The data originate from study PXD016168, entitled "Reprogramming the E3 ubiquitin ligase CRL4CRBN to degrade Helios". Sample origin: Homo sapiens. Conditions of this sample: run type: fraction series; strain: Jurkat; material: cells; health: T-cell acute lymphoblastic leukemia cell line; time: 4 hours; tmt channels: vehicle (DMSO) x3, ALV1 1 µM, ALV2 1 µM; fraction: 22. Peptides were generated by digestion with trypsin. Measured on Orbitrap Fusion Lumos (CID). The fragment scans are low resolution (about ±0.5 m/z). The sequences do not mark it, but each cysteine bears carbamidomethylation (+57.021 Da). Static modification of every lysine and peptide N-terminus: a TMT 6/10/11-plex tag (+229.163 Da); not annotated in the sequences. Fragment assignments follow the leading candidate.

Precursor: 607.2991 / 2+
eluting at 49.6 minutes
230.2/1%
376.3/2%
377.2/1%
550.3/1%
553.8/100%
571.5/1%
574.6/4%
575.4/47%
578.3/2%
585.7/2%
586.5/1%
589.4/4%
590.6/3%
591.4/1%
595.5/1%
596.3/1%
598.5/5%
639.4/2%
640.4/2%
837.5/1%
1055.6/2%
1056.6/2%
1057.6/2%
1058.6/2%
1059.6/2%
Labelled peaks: 575.4 a3; 598.5 p-H2O^2
ID: M(ox)PECYIR - weak